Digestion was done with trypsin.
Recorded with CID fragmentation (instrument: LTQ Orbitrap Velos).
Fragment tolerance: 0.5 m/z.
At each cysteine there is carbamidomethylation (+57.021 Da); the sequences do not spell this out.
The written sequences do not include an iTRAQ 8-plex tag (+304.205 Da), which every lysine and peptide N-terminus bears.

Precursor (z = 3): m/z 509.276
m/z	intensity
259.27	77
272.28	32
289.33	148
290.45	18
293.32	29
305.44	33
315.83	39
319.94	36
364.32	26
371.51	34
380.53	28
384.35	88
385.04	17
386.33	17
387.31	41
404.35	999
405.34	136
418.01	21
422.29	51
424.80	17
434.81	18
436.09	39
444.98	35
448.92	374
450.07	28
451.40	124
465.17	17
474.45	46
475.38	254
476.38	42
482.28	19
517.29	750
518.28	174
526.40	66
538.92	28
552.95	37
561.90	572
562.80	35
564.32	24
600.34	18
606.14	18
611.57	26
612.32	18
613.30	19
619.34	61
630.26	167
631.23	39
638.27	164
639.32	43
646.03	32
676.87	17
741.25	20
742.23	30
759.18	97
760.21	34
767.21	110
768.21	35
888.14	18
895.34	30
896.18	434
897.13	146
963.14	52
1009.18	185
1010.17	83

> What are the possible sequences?
VAYEELLDNR
Reliability: 0.99

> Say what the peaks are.
mz,ion
404.35,y3+ or b1+
517.29,y4+
561.90,y9++ or b7++
896.18,b5+
448.92,b5++
475.38,b2+
518.28,y4+ isotope
630.26,y5+
638.27,b3+
289.33,y2+
897.13,b5+ isotope
767.21,b4+
759.18,y6+
384.35,b4++
526.40,y8++
619.34,b8++
639.32,b3+ isotope
476.38,b2+ isotope
631.23,y5+ isotope
315.83,y5++
768.21,b4+ isotope
760.21,y6+ isotope

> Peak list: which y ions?
y2, y4, y5, y6 and y8.

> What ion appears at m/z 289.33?
The identity of the m/z 289.33 peak is y2+: the last 2 residues (NR), charge 1+.